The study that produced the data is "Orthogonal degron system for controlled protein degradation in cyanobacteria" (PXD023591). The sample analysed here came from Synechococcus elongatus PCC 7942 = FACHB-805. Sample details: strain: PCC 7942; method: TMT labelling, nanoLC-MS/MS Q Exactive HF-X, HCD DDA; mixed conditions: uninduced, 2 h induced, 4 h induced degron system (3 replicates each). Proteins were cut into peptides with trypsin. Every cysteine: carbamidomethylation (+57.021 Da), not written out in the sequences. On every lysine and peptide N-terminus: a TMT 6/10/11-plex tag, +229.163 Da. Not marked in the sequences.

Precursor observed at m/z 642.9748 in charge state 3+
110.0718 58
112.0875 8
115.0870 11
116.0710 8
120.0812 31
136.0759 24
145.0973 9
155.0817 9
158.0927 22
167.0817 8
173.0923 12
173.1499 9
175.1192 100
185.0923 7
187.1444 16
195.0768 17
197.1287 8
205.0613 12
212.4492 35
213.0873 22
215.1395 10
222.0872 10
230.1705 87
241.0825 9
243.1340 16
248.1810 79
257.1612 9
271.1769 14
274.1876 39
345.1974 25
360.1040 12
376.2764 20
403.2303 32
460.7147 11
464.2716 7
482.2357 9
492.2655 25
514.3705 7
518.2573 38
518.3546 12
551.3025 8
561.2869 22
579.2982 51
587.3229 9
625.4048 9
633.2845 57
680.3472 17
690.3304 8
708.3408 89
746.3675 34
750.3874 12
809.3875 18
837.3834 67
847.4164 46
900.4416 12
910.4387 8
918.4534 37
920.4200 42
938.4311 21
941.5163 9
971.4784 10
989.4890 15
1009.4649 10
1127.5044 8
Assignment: DFSEETAATIDDEVR, very strong
Formula: C78[13C]4H128N19[15N]O33 | Monoisotopic mass: 1925.9057 Da | Precursor error: -1.6 ppm | Matched intensity: 71% | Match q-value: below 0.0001 | Protein: ATP-dependent zinc metalloprotease FtsH (ftsH, Q31RJ0) | Position in protein: 545-559 | Taxon: Synechococcus elongatus | Neutral mass: 1925.903 Da
Fragment assignments: 112.09 (immonium R-NH3) | 120.08 (immonium F) | 145.10 (internal-TA-CO) | 155.08 (internal-TA-H2O) | 158.09 (y1-NH3) | 173.09 (internal-TA) | 175.12 (y1) | 187.14 (internal-TI-CO) | 197.13 (internal-TI-H2O) | 215.14 (internal-TI) | 230.17 (tag ion) | 257.16 (y2-NH3) | 274.19 (y2) | 345.20 (b1) | 360.10 (internal-DDE) | 403.23 (y3) | 464.27 (a2) | 492.27 (b2) | 518.26 (y4) | 551.30 (a3) | 561.29 (b3-H2O) | 579.30 (b3) | 633.28 (y5) | 680.35 (a4) | 690.33 (b4-H2O) | 708.34 (b4) | 746.37 (y6) | 809.39 (a5) | 837.38 (b5) | 847.42 (y7) | 900.44 (y8-H2O) | 910.44 (a6) | 918.45 (y8) | 920.42 (b6-H2O) | 938.43 (b6) | 971.48 (y9-H2O) | 989.49 (y9) | 1009.46 (b7)